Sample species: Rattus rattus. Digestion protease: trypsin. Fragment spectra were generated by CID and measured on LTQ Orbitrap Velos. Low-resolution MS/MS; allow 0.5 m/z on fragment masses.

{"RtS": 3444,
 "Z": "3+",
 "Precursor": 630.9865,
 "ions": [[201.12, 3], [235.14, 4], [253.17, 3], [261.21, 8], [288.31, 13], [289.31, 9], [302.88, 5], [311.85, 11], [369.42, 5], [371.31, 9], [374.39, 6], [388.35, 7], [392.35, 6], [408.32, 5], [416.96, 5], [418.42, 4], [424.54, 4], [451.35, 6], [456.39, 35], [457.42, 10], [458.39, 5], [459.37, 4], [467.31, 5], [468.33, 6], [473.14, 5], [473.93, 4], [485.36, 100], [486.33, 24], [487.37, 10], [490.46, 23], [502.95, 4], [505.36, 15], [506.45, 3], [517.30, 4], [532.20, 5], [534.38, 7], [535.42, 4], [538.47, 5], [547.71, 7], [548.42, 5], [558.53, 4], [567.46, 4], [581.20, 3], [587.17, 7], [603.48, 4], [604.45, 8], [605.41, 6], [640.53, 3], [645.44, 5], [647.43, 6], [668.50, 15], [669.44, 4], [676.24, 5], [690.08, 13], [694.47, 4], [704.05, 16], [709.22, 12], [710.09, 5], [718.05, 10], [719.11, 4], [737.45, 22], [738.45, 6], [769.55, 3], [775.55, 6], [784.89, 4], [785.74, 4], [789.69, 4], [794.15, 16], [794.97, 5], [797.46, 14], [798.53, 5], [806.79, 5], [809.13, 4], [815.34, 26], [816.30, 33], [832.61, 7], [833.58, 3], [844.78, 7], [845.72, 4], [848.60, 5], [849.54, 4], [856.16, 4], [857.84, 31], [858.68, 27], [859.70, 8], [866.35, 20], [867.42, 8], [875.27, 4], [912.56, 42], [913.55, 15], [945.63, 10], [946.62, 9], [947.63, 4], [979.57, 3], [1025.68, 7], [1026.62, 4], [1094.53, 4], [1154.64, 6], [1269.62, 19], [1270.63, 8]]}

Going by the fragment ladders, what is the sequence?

Precursor m/z 630.9865 at 3+ works out to 1889.938 Da neutral mass.

y ions: C-terminus first, starting mass water plus a proton (19.018):
y(n) 388.35: +369.33 = an open gap
y(n) 485.36: +97.01 = P
y(n) 737.45: +252.09 = maybe D + H; order not shown
y(n) 866.35: +128.90 = E
y(n) 979.57: +113.22 = L/I
y(n) 1094.53: +114.96 = D
Last y ion to whole peptide (MH+): 796.41 = an open gap

The b series goes from the N-terminus, and its starting value is a proton (1.007):
b1 392.35: +391.34 = S with the terminal +304.21
b2 505.36: +113.01 = L/I
b3 668.50: +163.14 = Y
b4 797.46: +128.96 = E
b5 912.56: +115.10 = D
b6 1025.68: +113.12 = L/I
b7 1154.64: +128.96 = E
b8 1269.62: +114.98 = D

Joining the ladders at b 1269.62 and y 485.36: 136.97 = H

These singly charged ions give only part of the sequence: [iTRAQ8plex]-SLYEDLEDHP[gap 369.33]. L = Leu or Ile.

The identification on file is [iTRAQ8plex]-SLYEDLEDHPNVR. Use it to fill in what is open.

369.33 Da is NVR, whose residues add up to 369.212.
The whole peptide comes to 1889.943 Da, against 1889.938 measured.

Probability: 0.99
Interpreted peaks: 311.85 = y5 2+; 369.42 = y6 2+; 371.31 = y3-NH3; 388.35 = y3; 392.35 = b1; 467.31 = y4-H2O; 468.33 = y4-NH3; 485.36 = y4; 486.33 = y4 iso1; 490.46 = y8 2+; 505.36 = b2; 506.45 = b2 iso1; 604.45 = y5-H2O; 640.53 = a3; 668.50 = b3; 669.44 = b3 iso1; 704.05 = b9 2+; 737.45 = y6; 738.45 = y6 iso1; 797.46 = b4; 798.53 = b4 iso1; 866.35 = y7; 867.42 = y7 iso1; 912.56 = b5; 913.55 = b5 iso1; 979.57 = y8; 1025.68 = b6; 1026.62 = b6 iso1; 1094.53 = y9; 1154.64 = b7; 1269.62 = b8; 1270.63 = b8 iso1